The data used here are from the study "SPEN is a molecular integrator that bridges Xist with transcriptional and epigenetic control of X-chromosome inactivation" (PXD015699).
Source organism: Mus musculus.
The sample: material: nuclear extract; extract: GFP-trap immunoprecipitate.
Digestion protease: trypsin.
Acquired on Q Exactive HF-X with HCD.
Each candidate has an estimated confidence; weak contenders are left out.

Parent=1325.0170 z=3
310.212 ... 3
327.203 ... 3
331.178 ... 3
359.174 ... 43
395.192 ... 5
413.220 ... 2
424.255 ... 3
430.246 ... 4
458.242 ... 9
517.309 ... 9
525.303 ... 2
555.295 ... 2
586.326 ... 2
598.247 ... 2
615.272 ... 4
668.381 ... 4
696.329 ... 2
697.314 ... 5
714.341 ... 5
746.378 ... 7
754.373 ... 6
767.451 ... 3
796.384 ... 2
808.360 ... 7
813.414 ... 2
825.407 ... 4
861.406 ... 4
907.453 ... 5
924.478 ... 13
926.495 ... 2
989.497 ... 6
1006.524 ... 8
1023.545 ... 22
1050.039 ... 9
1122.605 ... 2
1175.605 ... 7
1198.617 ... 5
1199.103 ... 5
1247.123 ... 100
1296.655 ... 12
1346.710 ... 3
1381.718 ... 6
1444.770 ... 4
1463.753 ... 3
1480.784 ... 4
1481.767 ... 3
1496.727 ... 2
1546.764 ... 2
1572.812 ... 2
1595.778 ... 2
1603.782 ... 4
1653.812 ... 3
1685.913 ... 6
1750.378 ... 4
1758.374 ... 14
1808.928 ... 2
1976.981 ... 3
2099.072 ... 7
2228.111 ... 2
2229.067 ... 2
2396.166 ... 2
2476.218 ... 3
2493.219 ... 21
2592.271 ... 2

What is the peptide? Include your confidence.
1. MNIVPIVNTNDAVVPPAEPNSDLQGVISVKDNDSLAAR (0.99)

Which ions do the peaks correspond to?
1247.123 y24^2
359.174 b3
2493.219 y24
1758.374 y34^2
1296.655 y25^2
458.242 b4
517.309 y5
1050.039 y20^2
2099.072 y20
1175.605 y11
746.378 y7
989.497 y9
1381.718 b13
1685.913 y16
1198.617 y23^2
395.192 internal PPAE
430.246 a4
1480.784 b14
1444.770 y14
668.381 b6
1603.782 y31^2
861.406 y8
424.255 internal NIVP
327.203 internal NIV
767.451 b7
310.212 internal IVP
331.178 a3
2476.218 y24-17
1463.753 b14-17
555.295 b5
2396.166 y23
2228.111 y21
525.303 internal PIVNT
1546.764 y30^2
1572.812 y15

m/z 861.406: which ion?
For m/z 861.406, the assignment is y8: the last 8 residues (DNDSLAAR), charge 1+.

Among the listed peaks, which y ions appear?
y5, y7, y8, y9, y11, y14, y15, y16, y20, y21, y23, y24, y25, y30, y31 and y34.

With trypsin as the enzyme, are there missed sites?
1, on the C-terminal side of K30.